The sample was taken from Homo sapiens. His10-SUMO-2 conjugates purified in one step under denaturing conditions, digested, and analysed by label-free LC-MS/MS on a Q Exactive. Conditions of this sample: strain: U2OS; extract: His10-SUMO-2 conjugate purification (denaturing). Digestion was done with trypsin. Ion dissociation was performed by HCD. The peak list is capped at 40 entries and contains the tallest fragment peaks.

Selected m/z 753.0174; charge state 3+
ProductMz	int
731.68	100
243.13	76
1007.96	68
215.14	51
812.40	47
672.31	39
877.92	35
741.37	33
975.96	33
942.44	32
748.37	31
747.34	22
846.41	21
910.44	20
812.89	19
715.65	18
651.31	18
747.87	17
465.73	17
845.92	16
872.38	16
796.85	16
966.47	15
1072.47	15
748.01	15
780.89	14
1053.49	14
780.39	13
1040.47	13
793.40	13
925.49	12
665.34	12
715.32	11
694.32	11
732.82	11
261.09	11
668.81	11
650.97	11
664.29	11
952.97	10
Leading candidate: LEMEMEAARHEHQVM[Oxidation]LMR
Match confidence: low, 60%
Lower-ranked matches: LEMEMEAARHEHQVMLM[Oxidation]R (very low, 35%)
From protein: Non-POU domain-containing octamer-binding protein (NONO, Q15233)
Protein positions: 296-313
Precursor neutral mass: 2256.030 Da
Ion assignments for the leading candidate: a2 at 215.14, b2 at 243.13, int EM at 261.09, y7^2 at 465.73, b11^2 at 664.29, y5 at 665.34, y16^3 at 672.31, y17^3 at 715.32, y17^3 isotope at 715.65, parent-64^3 at 731.68, b12^2 at 732.82, parent-17^3 at 747.34, y12^2 at 747.87, y12^2 isotope at 748.37, y13-64^2 at 780.39, y13-64^2 isotope at 780.89, y6 at 793.40, b13^2 at 796.85, y13^2 at 812.40, y14^2 at 877.92, y15-64^2 at 910.44, y15^2 at 942.44, y16-64^2 at 975.96, y16^2 at 1007.96, y17-64^2 at 1040.47, y17^2 at 1072.47